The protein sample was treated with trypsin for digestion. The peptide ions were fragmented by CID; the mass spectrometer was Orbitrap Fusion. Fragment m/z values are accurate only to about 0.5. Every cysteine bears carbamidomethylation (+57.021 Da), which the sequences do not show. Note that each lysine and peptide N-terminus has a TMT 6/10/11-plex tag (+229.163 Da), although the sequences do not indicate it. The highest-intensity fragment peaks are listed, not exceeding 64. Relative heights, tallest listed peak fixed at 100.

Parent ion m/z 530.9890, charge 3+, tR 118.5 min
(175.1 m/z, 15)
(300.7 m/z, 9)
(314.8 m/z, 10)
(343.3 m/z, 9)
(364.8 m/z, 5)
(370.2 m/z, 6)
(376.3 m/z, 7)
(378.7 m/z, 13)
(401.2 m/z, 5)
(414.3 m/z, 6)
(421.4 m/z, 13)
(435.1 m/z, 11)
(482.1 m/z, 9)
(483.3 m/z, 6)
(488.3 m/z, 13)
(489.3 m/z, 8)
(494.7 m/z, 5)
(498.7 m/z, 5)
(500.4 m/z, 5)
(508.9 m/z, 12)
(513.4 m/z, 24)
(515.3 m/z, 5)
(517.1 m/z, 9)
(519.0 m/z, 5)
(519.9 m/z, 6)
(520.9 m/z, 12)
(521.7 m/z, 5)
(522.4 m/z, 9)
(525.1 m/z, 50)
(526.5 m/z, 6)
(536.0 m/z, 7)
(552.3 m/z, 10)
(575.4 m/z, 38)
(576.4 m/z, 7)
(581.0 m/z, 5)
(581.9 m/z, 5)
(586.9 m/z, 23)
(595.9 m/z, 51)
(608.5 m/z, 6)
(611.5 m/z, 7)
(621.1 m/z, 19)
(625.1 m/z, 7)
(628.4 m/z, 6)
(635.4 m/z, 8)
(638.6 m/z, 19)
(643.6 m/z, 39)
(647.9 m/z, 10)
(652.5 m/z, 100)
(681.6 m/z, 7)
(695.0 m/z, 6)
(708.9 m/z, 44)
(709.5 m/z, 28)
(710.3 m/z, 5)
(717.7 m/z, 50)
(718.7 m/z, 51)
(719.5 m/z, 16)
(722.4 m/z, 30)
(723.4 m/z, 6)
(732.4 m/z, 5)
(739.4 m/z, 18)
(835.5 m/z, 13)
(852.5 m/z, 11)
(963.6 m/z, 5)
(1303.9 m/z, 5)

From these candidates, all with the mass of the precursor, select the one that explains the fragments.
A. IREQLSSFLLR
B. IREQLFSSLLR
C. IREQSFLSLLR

Which one? B, IREQLFSSLLR. The matched b and y ions number 18 for A, 20 for B and 16 for C.

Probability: 0.99
Annotation:
| m/z | ion |
|---|---|
| 175.1 | y1 |
| 401.2 | y3 |
| 488.3 | y4 |
| 575.4 | y5 |
| 722.4 | y6 |
| 835.5 | y7 |
| 963.6 | y8 |
| 482.1 | y8 2+ |
| 625.1 | y10 2+ |
| 343.3 | b1 |
| 628.4 | b3 |
| 314.8 | b3 2+ |
| 378.7 | b4 2+ |
| 435.1 | b5 2+ |
| 508.9 | b6 2+ |
| 552.3 | b7 2+ |
| 595.9 | b8 2+ |
| 1303.9 | b9 |
| 652.5 | b9 2+ |
| 708.9 | b10 2+ |
| 611.5 | b3-NH3 |
| 739.4 | b4-NH3 |
| 852.5 | b5-NH3 |
| 586.9 | b8-H2O 2+ |
| 643.6 | b9-H2O 2+ |
| 525.1 | precursor-H2O 3+ |
| 576.4 | y5 13C |
| 723.4 | y6 13C |